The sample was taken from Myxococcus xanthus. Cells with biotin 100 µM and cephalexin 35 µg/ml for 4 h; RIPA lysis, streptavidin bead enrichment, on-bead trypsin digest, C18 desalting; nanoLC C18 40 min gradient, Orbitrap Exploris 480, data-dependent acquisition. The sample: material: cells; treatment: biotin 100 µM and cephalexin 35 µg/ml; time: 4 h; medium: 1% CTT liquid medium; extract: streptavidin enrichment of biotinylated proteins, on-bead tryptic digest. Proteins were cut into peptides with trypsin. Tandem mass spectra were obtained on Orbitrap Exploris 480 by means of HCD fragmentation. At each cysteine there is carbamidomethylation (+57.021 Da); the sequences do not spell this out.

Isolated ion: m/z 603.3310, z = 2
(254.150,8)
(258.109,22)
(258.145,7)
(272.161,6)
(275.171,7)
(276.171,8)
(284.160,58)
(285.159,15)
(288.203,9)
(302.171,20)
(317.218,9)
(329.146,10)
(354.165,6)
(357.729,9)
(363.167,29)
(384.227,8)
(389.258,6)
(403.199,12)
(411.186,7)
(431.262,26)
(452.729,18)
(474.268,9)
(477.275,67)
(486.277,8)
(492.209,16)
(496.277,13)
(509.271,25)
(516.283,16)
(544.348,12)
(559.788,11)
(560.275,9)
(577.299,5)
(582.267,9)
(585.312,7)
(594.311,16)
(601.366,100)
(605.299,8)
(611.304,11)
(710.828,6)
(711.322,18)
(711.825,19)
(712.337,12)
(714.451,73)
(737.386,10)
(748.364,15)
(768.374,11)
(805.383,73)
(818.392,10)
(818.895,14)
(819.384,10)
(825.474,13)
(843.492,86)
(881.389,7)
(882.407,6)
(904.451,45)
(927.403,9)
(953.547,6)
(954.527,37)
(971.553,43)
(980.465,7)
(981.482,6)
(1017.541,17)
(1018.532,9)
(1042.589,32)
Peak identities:
- 317.22: y3 +VAK
- 431.26: y4 +N
- 544.35: y5 +L
- 601.37: y6 +G
- 714.45: y7 +L
- 357.73: y7^2
- 843.49: y8 +E
- 971.55: y9 +Q
- 486.28: y9^2
- 1042.59: y10 +A
- 363.17: b3 +YAQ
- 492.21: b4 +E
- 605.30: b5 +L
- 953.55: y9-H2O
- 954.53: y9-NH3
- 477.28: y9-H2O^2
- 577.30: a5
- 258.11: int QE
- 329.15: int AQE
- 384.23: int GLNV
Rank 1: YAQELGLNVAK - near certain, 99%
Calculated mass: 1204.6452 Da; Precursor error: +1.9 ppm; Intensity explained: 49%; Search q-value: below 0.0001; Measured neutral mass: 1204.647 Da
Another precursor seems to contribute: STLVGHDTFTK (2+, m/z 603.31): b3 302.17, y4 496.28, y5 611.30, y6 748.36, y7 805.38, y8 904.45, y9 1017.54